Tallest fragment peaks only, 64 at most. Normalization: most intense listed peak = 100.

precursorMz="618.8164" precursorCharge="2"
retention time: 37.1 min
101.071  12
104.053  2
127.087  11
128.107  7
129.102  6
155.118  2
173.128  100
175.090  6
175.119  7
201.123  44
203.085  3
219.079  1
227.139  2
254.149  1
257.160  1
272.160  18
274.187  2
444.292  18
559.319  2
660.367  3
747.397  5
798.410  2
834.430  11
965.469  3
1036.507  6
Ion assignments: 175.119 [y1+ +R], 274.187 [y2+ +V], 444.292 [y4+ +GL], 559.319 [y5+ +D], 660.367 [y6+ +T], 747.397 [y7+ +S], 834.430 [y8+ +S], 965.469 [y9+ +M], 1036.507 [y10+ +A], 201.123 [b2+ +TV], 272.160 [b3+ +A], 257.160 [y2-NH3+], 254.149 [b3-H2O+], 173.128 [a2+], 175.090 [int(AM-CO)], 203.085 [int(AM)], 219.079 [int(MS)], 104.053 [immonium M]
Peptide call: TVAMSSTDGLVR
How sure: 0.99
Lower-ranked matches: none close
Chemical formula: C50H89N15O19S
Calculated mass: 1235.6180 Da
Error: +0.2 ppm
Intensity explained: 85%
Backbone bonds with an ion: 9 of 11
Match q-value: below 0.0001
Order taken from the database: T1-V2, G9-L10

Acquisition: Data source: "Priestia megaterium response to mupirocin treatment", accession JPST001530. organism=Priestia megaterium NBRC 15308 = ATCC 14581. Proteomic analysis of Priestia megaterium cells on a Q Exactive mass spectrometer. Recorded for this sample: strain: NBRC 15308 (ATCC 14581). The protease here was trypsin. What were the spectra measured on? Q Exactive.